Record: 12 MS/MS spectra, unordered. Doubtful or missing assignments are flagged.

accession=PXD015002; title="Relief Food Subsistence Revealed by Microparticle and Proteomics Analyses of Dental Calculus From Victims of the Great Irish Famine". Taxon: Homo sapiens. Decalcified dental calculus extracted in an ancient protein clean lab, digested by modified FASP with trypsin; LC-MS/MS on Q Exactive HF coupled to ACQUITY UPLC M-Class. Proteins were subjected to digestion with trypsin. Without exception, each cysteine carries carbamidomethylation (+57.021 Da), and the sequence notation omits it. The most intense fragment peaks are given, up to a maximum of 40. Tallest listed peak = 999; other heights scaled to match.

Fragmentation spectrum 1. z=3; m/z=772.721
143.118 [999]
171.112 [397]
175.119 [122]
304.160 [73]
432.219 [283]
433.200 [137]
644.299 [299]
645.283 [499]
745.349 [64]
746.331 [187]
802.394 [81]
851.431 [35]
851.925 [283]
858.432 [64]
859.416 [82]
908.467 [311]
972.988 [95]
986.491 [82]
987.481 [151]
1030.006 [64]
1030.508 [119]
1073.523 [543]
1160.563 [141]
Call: AVSNEIVRFPTDQLTPDQ(deam)ER
Confidence: leaning
Not ruled out: AVSNEIVRFPTDQ(deam)LTPDQER (doubtful)
The site of the modification is ambiguous.
Organism: Homo sapiens
Precursor neutral mass: 2315.141 Da
Matched peaks (best match):
- 175.119: y1+
- 304.160: y2+
- 433.200: y3+
- 645.283: y5+
- 746.331: y6+
- 859.416: y7+
- 987.481: y8+
- 802.394: y13++
- 851.925: y14++
- 908.467: y15++
- 972.988: y16++
- 1030.006: y17++
- 1073.523: y18++
- 171.112: b2+
- 143.118: a2+
- 1030.508: y17++ M+1

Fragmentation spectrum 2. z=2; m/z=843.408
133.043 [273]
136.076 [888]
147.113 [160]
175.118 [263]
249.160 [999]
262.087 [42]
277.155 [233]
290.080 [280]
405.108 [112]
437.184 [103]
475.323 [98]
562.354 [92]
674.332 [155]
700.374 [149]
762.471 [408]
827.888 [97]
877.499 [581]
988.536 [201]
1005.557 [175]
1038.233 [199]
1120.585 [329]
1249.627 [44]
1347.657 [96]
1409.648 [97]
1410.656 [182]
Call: YICEN(deam)QDSISSKLK
Confidence: confident
Explained intensity: 82%
Organism: Homo sapiens
Precursor neutral mass: 1684.801 Da
Matched peaks:
- 147.113: y1+
- 475.323: y4+
- 562.354: y5+
- 762.471: y7+
- 877.499: y8+
- 1005.557: y9+
- 1120.585: y10+
- 1249.627: y11+
- 1409.648: y12+
- 277.155: b2+
- 437.184: b3+
- 988.536: y9-NH3+
- 249.160: a2+
- 262.087: internal CE-CO
- 290.080: internal CE
- 405.108: internal CEN(deam)
- 133.043: imm(C(cam))
- 136.076: imm(Y)

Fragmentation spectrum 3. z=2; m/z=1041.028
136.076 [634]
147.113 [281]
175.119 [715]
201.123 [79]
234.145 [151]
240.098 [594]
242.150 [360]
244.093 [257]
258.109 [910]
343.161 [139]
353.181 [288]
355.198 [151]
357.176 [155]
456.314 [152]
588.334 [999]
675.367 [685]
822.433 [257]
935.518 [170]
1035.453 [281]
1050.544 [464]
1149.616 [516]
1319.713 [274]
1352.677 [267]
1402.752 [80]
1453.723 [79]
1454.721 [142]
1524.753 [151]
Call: EQLQDM(ox)GLVDLFSPEKSK isolated at M+1
Confidence: fairly confident
Explained intensity: 71%
Organism: Homo sapiens
Precursor neutral mass: 2080.041 Da (M+1 peak)
Matched peaks:
- 147.113: y1+
- 234.145: y2+
- 588.334: y5+
- 675.367: y6+
- 822.433: y7+
- 935.518: y8+
- 1050.544: y9+
- 1149.616: y10+
- 1319.713: y12+
- 258.109: b2+
- 1402.752: y13-CH4SO+
- 240.098: b2-H2O+
- 353.181: b3-H2O+
- 242.150: internal QL
- 244.093: internal QD
- 355.198: internal PEK
- 357.176: internal LQD

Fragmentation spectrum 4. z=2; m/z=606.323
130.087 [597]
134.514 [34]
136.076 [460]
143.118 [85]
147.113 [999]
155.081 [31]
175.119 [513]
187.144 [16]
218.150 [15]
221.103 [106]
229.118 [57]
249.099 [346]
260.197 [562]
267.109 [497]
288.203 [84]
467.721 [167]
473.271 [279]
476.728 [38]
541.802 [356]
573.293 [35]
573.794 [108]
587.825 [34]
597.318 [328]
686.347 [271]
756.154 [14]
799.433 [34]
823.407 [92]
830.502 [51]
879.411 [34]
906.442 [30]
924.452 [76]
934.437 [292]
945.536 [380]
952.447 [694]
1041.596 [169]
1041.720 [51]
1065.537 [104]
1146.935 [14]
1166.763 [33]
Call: EHN(deam)RLATELK
Confidence: fairly confident
Explained intensity: 72%
Organism: Homo sapiens
Precursor neutral mass: 1210.631 Da
Matched peaks:
- 147.113: y1+
- 260.197: y2+
- 830.502: y7+
- 945.536: y8+
- 473.271: y8++
- 541.802: y9++
- 267.109: b2+
- 823.407: b7+
- 952.447: b8+
- 476.728: b8++
- 1065.537: b9+
- 130.087: y1-NH3+
- 249.099: b2-H2O+
- 934.437: b8-H2O+
- 467.721: b8-H2O++
- 924.452: a8+
- 597.318: parent-H2O++

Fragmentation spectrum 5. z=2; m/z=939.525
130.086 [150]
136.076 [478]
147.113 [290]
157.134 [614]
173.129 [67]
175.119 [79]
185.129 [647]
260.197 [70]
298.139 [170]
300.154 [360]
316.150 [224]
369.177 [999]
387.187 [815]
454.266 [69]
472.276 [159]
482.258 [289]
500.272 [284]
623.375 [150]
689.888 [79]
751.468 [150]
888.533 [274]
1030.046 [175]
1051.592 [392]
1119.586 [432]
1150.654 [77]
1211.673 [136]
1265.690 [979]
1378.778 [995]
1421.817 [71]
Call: ALN(deam)SIIDVYHKYSLIK
Confidence: confident
Explained intensity: 89%
Organism: Homo sapiens
Precursor neutral mass: 1877.035 Da
Matched peaks:
- 147.113: y1+
- 260.197: y2+
- 623.375: y5+
- 751.468: y6+
- 888.533: y7+
- 1051.592: y8+
- 1150.654: y9+
- 1265.690: y10+
- 1378.778: y11+
- 689.888: y11++
- 185.129: b2+
- 300.154: b3+
- 387.187: b4+
- 500.272: b5+
- 130.086: y1-NH3+
- 369.177: b4-H2O+
- 482.258: b5-H2O+
- 157.134: a2+
- 472.276: a5+
- 298.139: internal LN(deam)S-H2O
- 316.150: internal LN(deam)S
- 136.076: imm(Y)

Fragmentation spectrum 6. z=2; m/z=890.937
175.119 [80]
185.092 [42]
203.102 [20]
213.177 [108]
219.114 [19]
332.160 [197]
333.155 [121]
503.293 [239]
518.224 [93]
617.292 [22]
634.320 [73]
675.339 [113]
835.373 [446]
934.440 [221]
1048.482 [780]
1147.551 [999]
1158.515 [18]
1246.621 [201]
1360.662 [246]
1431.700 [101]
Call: TTFANVVNVCGN(deam)QSIR
Confidence: fairly confident
Explained intensity: 97%
Organism: Homo sapiens
Precursor neutral mass: 1779.859 Da
Matched peaks:
- 175.119: y1+
- 503.293: y4+
- 675.339: y6+
- 835.373: y7+
- 934.440: y8+
- 1048.482: y9+
- 1147.551: y10+
- 1246.621: y11+
- 1360.662: y12+
- 1431.700: y13+
- 203.102: b2+
- 634.320: b6+
- 185.092: b2-H2O+
- 332.160: b3-H2O+
- 518.224: b5-NH3+
- 617.292: b6-NH3+
- 219.114: internal FA
- 333.155: internal FAN

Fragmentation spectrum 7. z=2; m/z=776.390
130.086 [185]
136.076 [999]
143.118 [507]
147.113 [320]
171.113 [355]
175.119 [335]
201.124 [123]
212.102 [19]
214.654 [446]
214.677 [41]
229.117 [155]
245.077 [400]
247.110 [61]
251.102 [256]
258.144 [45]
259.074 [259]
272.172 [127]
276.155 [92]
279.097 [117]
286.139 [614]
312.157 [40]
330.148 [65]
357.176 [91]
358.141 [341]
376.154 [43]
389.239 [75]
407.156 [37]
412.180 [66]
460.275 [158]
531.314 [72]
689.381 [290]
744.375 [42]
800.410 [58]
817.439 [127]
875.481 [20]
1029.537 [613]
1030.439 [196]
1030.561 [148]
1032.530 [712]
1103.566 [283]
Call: GLDYASQQGTAALQ(deam)K
Confidence: confident
Explained intensity: 62%
Organism: Homo sapiens
Precursor neutral mass: 1550.765 Da
Matched peaks:
- 147.113: y1+
- 276.155: y2+
- 389.239: y3+
- 460.275: y4+
- 531.314: y5+
- 689.381: y7+
- 817.439: y8+
- 1032.530: y10+
- 1103.566: y11+
- 171.113: b2+
- 286.139: b3+
- 130.086: y1-NH3+
- 800.410: y8-NH3+
- 143.118: a2+
- 258.144: a3+
- 201.124: internal LD-CO
- 229.117: internal LD
- 251.102: internal DY-CO
- 279.097: internal DY
- 136.076: imm(Y)

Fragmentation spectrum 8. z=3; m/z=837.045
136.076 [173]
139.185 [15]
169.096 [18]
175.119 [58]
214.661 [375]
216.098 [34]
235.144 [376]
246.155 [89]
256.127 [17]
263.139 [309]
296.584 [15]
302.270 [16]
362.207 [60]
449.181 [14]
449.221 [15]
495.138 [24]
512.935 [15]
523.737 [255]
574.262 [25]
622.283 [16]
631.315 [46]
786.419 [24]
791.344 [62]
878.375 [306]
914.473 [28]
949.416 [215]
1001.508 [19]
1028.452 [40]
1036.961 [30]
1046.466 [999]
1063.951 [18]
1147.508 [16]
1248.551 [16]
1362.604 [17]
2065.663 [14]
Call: YVVVSHTAGSSCNTPASCQQQ(deam)AR
Confidence: tentative
Not ruled out: YVVVSHTAGSSCNTPASCQQ(deam)QAR (doubtful); YVVVSHTAGSSCNTPASCQ(deam)QQAR (doubtful)
The site of the modification is ambiguous.
Organism: Homo sapiens
Precursor neutral mass: 2508.113 Da
Matched peaks (best match):
- 175.119: y1+
- 246.155: y2+
- 631.315: y5+
- 791.344: y6+
- 878.375: y7+
- 949.416: y8+
- 1046.466: y9+
- 523.737: y9++
- 1147.508: y10+
- 574.262: y10++
- 263.139: b2+
- 362.207: b3+
- 786.419: b7+
- 914.473: b9+
- 1001.508: b10+
- 1248.551: b12+
- 1362.604: b13+
- 1028.452: y9-H2O+
- 622.283: y11-H2O++
- 235.144: a2+
- 169.096: internal PA
- 216.098: internal NT
- 256.127: internal PAS
- 136.076: imm(Y)

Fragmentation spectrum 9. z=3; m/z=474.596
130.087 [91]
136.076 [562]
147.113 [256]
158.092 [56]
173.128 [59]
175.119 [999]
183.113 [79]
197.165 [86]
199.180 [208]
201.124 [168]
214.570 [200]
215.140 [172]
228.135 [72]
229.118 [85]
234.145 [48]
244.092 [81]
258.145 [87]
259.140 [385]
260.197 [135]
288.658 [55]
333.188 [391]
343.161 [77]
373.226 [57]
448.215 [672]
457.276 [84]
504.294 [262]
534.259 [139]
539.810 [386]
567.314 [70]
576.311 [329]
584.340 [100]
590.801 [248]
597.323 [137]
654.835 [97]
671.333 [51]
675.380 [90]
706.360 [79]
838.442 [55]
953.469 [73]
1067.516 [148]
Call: KLINDYVKN(deam)GTR
Confidence: confident
Explained intensity: 61%
Organism: Homo sapiens
Precursor neutral mass: 1420.766 Da
Matched peaks:
- 175.119: y1+
- 333.188: y3+
- 448.215: y4+
- 576.311: y5+
- 288.658: y5++
- 675.380: y6+
- 838.442: y7+
- 953.469: y8+
- 1067.516: y9+
- 534.259: y9++
- 590.801: y10++
- 584.340: b5+
- 158.092: y1-NH3+
- 259.140: y2-NH3+
- 567.314: b5-NH3+
- 228.135: internal IN
- 343.161: internal IND
- 136.076: imm(Y)

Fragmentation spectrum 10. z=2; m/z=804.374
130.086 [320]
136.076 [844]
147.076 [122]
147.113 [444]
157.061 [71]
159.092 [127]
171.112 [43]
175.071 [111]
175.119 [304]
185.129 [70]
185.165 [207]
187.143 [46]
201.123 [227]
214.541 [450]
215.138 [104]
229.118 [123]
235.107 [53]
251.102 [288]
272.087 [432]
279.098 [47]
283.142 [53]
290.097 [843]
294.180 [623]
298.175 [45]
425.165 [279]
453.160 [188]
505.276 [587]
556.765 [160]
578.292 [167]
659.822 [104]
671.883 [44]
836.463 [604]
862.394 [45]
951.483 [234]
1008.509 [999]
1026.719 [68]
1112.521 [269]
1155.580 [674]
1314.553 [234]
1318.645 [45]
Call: SSDYFGN(deam)GRVTEFK
Confidence: confident
Explained intensity: 74%
Precursor neutral mass: 1606.733 Da
Matched peaks:
- 147.113: y1+
- 294.180: y2+
- 836.463: y7+
- 951.483: y8+
- 1008.509: y9+
- 1155.580: y10+
- 578.292: y10++
- 1318.645: y11+
- 659.822: y11++
- 175.071: b2+
- 290.097: b3+
- 453.160: b4+
- 1314.553: b12+
- 130.086: y1-NH3+
- 157.061: b2-H2O+
- 272.087: b3-H2O+
- 147.076: a2+
- 425.165: a4+
- 201.123: internal VT
- 251.102: internal DY-CO
- 279.098: internal DY
- 136.076: imm(Y)

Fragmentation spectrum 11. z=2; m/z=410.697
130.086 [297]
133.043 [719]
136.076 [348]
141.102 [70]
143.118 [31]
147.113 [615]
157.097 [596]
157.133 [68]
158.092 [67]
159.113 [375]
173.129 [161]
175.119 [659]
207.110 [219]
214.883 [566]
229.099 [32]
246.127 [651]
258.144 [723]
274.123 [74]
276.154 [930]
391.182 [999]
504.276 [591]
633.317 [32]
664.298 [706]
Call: GVCLN(deam)EK
Confidence: confident
Explained intensity: 66%
Organism: Homo sapiens
Precursor neutral mass: 819.379 Da
Matched peaks:
- 147.113: y1+
- 276.154: y2+
- 391.182: y3+
- 664.298: y5+
- 157.097: b2+
- 130.086: y1-NH3+
- 258.144: y2-H2O+
- 246.127: internal CL-CO
- 274.123: internal CL
- 133.043: imm(C(cam))

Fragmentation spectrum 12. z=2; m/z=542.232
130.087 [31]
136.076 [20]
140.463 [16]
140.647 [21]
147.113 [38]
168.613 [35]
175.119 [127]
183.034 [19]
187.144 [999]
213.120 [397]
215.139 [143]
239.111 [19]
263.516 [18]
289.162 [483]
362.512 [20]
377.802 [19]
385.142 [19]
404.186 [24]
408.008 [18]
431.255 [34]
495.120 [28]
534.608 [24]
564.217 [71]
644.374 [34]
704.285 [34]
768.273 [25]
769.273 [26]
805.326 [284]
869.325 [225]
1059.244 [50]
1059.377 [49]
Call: TITGM(ox)CN(deam)NR
Confidence: fairly confident
Not ruled out: TITGM(ox)CNN(deam)R (doubtful)
The site of the modification is ambiguous.
Explained intensity: 71%
Organism: Homo sapiens
Precursor neutral mass: 1082.449 Da
Matched peaks (best match):
- 175.119: y1+
- 289.162: y2+
- 404.186: y3+
- 564.217: y4+
- 768.273: y6+
- 869.325: y7+
- 215.139: b2+
- 805.326: y7-CH4SO+
- 187.144: a2+